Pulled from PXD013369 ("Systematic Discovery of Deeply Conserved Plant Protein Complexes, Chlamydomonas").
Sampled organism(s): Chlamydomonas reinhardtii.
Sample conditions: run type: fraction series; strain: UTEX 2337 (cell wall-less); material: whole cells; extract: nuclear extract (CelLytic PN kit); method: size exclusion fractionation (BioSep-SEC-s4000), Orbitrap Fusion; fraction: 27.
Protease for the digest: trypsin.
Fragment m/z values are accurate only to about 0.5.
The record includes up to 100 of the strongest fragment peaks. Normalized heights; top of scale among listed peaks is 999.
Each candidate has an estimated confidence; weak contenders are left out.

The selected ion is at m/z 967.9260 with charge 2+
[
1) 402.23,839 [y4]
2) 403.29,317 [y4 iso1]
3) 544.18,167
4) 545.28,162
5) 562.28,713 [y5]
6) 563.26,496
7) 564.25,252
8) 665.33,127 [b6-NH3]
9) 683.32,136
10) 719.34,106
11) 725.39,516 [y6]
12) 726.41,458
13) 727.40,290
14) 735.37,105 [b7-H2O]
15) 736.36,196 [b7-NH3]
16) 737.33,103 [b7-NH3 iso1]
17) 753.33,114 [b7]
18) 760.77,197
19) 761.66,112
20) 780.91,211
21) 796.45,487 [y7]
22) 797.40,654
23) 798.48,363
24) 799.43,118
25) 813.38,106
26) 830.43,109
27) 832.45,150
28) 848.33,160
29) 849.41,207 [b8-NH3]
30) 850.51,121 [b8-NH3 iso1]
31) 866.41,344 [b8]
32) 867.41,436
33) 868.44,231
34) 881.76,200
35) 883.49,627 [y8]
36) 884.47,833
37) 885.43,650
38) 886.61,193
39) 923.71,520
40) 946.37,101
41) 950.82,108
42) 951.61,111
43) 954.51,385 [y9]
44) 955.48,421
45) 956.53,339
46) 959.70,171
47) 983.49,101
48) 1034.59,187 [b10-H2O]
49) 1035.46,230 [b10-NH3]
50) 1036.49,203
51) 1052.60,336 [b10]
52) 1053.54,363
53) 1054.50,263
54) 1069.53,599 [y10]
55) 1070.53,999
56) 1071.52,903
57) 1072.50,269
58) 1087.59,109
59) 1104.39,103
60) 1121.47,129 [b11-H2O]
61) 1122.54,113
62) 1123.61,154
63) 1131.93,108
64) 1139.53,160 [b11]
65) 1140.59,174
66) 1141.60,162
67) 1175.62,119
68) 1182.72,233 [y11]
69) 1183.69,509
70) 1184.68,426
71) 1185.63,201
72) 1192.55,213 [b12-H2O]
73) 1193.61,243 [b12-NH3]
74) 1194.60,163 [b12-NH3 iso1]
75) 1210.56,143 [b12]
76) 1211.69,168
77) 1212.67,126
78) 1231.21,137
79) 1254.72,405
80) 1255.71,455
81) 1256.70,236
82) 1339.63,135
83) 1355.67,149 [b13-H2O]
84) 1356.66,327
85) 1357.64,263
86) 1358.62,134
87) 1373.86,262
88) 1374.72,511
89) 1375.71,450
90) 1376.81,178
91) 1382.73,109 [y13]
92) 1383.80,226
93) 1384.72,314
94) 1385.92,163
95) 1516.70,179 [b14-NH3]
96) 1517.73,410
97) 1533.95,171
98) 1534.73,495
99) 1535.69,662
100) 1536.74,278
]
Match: SSYSQEALDASAYC(cam)PGTK
Confidence: 99%
Molecular formula: C81H123N21O32S | Calculated monoisotopic mass: 1933.8364 Da | Share of listed intensity explained: 29% | Backbone bonds with an ion: 9 of 17